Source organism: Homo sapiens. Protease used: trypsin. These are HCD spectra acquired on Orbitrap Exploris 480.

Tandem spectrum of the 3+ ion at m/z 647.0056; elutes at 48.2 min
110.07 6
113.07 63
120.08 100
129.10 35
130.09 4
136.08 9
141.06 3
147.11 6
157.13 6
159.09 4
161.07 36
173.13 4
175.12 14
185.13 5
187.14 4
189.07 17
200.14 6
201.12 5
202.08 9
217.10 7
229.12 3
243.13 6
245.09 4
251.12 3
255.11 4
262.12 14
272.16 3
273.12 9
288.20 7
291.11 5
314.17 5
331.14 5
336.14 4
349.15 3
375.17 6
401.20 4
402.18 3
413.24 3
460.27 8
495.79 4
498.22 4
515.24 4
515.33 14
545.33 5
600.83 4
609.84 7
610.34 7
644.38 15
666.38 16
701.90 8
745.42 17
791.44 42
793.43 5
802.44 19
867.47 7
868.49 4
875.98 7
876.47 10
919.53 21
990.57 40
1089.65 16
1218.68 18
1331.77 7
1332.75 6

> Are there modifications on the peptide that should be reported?
Nope.

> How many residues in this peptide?
Residues: 18.

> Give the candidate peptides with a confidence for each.
GMFNSALEVAKFEGAVIR 99%

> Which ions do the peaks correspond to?
120.08  imm F
157.13  int AL-CO
161.07  a2
175.12  y1
185.13  int AL
189.07  b2
200.14  int AK
201.12  int EV-CO
202.08  int NS
229.12  int EV
243.13  int LE
255.11  int NSA-H2O
262.12  int FN
272.16  int SAL
273.12  int NSA
288.20  y2
314.17  y6-NH3++
331.14  int FNS-H2O
336.14  b3
349.15  int FNS
401.20  int SALE
413.24  int ALEV
460.27  y8++
495.79  y9++
515.33  y5
545.33  y10++
600.83  y11-H2O++
609.84  y11++
610.34  y11++ M+1
644.38  y6
666.38  y12++
701.90  y13++
745.42  y14++
791.44  y7
793.43  y15-H2O++
802.44  y15++
867.47  y16-NH3++
875.98  y16++
876.47  y16++ M+1
919.53  y8
990.57  y9
1089.65  y10
1218.68  y11
1331.77  y12

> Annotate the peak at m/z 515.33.
It is y5 at m/z 515.33: the last 5 residues (GAVIR), charge 1+.